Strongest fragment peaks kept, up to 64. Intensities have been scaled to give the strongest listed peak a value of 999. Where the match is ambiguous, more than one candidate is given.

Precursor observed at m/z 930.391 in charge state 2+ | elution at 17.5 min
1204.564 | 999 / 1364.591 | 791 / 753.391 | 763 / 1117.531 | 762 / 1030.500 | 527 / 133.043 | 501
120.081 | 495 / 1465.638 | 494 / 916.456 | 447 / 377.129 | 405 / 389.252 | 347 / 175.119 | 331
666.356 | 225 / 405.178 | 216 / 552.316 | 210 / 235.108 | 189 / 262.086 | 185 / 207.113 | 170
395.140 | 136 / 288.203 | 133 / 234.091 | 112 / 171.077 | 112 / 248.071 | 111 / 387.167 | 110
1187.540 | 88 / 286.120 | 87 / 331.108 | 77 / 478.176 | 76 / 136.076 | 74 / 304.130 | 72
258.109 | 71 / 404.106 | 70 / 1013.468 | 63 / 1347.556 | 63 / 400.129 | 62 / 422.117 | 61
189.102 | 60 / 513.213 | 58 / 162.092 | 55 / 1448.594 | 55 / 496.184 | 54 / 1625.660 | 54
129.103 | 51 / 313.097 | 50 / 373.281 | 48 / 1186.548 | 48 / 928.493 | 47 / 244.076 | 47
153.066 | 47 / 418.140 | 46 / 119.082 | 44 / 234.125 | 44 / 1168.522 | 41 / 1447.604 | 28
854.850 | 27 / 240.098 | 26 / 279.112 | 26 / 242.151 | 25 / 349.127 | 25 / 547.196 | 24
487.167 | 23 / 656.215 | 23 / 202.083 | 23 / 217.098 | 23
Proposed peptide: FSC[+57.0215]TC[+57.0215]SSNYSNYTIR (confidence 0.99)
Modifications: carbamidomethylation on C3 and carbamidomethylation on C5; Calculated mass: 1858.7614 Da; Share of listed intensity explained: 85%; Protein match: Gametocyte surface protein P230 (PFS230, P68874); Position in protein: 3086-3100; Protein's organism: Plasmodium falciparum; Precursor neutral mass: 1858.767 Da
Ion assignments: 120.08 -> imm F, 133.04 -> imm C(cam), 136.08 -> imm Y, 175.12 -> y1, 202.08 -> int(SN), 207.11 -> a2, 217.10 -> b2-H2O, 234.09 -> int(C[+57.0215]T-CO), 235.11 -> b2, 244.08 -> int(C[+57.0215]T-H2O), 248.07 -> int(SC[+57.0215]), 262.09 -> int(C[+57.0215]T), 288.20 -> y2, 377.13 -> b3-H2O, 389.25 -> y3, 395.14 -> b3, 404.11 -> int(C[+57.0215]TC[+57.0215]-H2O), 422.12 -> int(C[+57.0215]TC[+57.0215]), 478.18 -> b4-H2O, 496.18 -> b4, 552.32 -> y4, 656.22 -> b5, 666.36 -> y5, 753.39 -> y6, 916.46 -> y7, 1013.47 -> y8-NH3, 1030.50 -> y8, 1117.53 -> y9, 1186.55 -> y10-H2O, 1187.54 -> y10-NH3, 1204.56 -> y10, 1347.56 -> y11-NH3, 1364.59 -> y11, 1465.64 -> y12, 1625.66 -> y13

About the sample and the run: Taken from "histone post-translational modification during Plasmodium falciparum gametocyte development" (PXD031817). This sample is of Plasmodium falciparum 3D7 origin. Experimental condition: strain: 3D7; material: gametocytes; extract: acid-extracted histones, in-gel digest. Proteins were proteolysed with trypsin. Instrument | Q Exactive Plus.